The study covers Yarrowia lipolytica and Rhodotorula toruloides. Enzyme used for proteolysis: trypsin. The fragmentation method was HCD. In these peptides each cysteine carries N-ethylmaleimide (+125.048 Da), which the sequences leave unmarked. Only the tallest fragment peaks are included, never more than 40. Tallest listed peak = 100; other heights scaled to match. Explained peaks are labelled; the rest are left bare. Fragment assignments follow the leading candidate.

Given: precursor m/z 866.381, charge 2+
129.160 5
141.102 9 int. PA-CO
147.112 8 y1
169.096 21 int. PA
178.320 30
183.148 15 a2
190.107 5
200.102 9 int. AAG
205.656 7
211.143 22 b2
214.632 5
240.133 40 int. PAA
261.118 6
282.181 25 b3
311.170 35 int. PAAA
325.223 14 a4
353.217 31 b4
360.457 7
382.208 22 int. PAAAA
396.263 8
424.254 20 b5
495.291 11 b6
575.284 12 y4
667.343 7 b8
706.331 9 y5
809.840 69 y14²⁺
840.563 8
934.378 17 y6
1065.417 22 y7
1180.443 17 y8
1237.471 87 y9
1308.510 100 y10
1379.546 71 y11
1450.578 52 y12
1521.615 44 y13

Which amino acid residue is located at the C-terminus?
Residue: lysine (K).

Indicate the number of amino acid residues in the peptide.
Peptide length = 15 residues.

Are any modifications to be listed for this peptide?
No reportable modification.

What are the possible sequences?
LPAAAAGDMCMCTVK, 0.99

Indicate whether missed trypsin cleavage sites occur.
Count: 0.